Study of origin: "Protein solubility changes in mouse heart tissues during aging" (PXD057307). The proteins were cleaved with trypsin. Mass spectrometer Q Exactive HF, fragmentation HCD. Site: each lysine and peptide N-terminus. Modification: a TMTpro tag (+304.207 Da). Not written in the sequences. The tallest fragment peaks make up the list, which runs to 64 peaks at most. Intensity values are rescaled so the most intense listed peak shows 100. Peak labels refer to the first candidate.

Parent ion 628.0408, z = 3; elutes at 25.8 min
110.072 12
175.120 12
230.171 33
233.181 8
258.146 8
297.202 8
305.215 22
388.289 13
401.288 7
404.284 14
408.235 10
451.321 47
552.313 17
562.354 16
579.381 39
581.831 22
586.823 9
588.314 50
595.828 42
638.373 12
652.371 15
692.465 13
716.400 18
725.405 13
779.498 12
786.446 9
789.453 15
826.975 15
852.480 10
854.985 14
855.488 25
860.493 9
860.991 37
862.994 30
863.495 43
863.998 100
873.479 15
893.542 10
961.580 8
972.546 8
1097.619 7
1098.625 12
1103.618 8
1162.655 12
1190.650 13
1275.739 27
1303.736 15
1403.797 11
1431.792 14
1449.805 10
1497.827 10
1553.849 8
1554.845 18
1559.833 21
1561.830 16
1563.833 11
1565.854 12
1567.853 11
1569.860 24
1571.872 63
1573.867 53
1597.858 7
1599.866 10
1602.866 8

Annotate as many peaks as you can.
y1 at 451.321 | y2 at 579.381 | y3 at 692.465 | y4 at 779.498 | y5 at 893.542 | b1 at 404.284 | b7 at 1103.618 | b7(2+) at 552.313 | b8 at 1190.650 | b8(2+) at 595.828 | b9 at 1303.736 | b9(2+) at 652.371 | b10 at 1431.792 | b10(2+) at 716.400 | y2-NH3 at 562.354 | b4-NH3 at 786.446 | b5-NH3 at 873.479 | b6-NH3 at 972.546 | b8-H2O(2+) at 586.823 | a8 at 1162.655 | a9 at 1275.739 | a10 at 1403.797 | intact tag at 305.215

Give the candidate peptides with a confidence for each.
VNRESVNSIQK - 0.99

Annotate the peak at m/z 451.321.
The m/z 451.321 peak is y1, meaning the last residue (K), charge 1+.

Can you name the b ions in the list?
b1, b7, b8, b9 and b10.